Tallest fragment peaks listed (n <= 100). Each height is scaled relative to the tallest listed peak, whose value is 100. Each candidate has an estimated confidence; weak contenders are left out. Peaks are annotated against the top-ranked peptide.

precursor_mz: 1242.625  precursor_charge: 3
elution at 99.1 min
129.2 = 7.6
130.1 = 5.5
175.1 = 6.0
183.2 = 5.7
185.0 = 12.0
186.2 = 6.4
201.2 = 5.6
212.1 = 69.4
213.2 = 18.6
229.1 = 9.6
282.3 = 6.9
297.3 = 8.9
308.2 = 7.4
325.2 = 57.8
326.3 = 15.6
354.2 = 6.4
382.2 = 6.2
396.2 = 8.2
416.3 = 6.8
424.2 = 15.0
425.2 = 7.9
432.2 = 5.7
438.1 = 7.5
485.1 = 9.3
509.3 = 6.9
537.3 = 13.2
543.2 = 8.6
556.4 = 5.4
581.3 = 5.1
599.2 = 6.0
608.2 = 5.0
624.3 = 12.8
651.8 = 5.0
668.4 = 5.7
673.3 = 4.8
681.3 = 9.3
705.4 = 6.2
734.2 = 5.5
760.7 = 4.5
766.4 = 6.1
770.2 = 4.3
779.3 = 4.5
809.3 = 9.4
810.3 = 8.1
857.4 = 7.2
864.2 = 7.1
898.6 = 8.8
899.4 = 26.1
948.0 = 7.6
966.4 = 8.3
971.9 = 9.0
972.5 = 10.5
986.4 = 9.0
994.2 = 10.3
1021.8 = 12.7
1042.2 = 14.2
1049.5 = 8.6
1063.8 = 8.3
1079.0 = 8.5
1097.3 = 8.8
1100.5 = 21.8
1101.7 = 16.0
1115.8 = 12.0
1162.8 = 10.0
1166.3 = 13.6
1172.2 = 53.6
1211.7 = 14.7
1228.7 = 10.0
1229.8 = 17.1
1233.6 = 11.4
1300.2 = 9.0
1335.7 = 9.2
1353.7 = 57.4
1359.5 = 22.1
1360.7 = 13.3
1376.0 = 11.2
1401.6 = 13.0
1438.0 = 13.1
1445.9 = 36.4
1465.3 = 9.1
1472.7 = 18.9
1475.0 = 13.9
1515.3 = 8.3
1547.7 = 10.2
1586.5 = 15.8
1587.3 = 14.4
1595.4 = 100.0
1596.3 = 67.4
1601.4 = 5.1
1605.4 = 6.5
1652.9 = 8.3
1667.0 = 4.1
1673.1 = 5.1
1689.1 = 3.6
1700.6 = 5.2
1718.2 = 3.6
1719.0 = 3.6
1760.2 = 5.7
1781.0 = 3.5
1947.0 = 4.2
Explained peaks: y1 at 175.1 | y3 at 416.3 | y5 at 673.3 | y7 at 899.4 | y8 at 986.4 | y9 at 1100.5 | y10 at 1228.7 | y11 at 1359.5 | y12 at 1472.7 | y14 at 1700.6 | y17^2 at 1042.2 | y19^2 at 1162.8 | y23^2 at 1353.7 | y25^2 at 1445.9 | y28^2 at 1595.4 | y28^3 at 1063.8 | y31^3 at 1172.2 | b4 at 424.2 | b5 at 537.3 | b13^2 at 651.8 | b14 at 1401.6 | b17 at 1781.0 | b18^2 at 948.0 | a2 at 185.0 | a3 at 282.3 | a4 at 396.2 | a5 at 509.3 | y9+i at 1101.7 | y11+i at 1360.7
Top hit: VLPNLPSDGQPALVEIHNMEVIMQNSPEQEQLR (99%)
Formula: C160H261N45O53S2
Theoretical neutral mass: 3724.8553 Da
Explained intensity: 41%
Bonds covered: 20 of 32
Observed mass: 3724.853 Da

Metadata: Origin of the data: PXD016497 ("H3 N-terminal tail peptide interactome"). The sample material stems from Xenopus laevis. Recorded for this sample: material: egg extract; extract: biotinylated H3.3 N-terminal tail peptide pull-down, streptavidin beads. Protease: trypsin. Instrument = Orbitrap Fusion; fragmentation = HCD. Low-resolution MS/MS; allow 0.5 m/z on fragment masses.